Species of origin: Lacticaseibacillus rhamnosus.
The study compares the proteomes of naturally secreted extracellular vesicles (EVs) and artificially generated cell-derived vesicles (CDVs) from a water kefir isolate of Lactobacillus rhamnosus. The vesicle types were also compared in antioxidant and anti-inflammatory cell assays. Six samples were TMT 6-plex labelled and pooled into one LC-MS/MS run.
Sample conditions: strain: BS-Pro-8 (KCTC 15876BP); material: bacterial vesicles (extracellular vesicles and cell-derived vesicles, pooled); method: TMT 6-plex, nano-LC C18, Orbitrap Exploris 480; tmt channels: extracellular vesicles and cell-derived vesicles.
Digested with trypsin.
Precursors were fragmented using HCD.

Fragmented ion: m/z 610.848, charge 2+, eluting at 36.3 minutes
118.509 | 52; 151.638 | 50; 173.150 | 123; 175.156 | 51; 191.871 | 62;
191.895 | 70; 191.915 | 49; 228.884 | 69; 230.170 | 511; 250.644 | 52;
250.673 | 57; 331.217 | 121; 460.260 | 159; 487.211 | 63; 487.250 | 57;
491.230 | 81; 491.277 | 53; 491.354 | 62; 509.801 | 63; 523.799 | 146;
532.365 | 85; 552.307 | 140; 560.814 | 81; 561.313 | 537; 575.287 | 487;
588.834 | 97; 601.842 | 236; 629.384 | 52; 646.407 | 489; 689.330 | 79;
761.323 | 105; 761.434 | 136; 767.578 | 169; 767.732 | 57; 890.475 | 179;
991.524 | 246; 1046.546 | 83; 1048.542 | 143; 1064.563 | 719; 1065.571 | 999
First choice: [TMT6plex]-TQ[Deamidated]DNGVK[TMT6plex] (tentative) / [TMT6plex]-Q[Deamidated]TDNGVK[TMT6plex] (doubtful)
Observed mass: 1219.681 Da
Peaks accounted for (first sequence): whole tag at 230.170, b1 at 331.217, b2 at 460.260, y3 at 532.365, b3 at 575.287, parent-H2O 2+ at 601.842, y4-NH3 at 629.384, y4 at 646.407, b4 at 689.330, y5 at 761.434, y6 at 890.475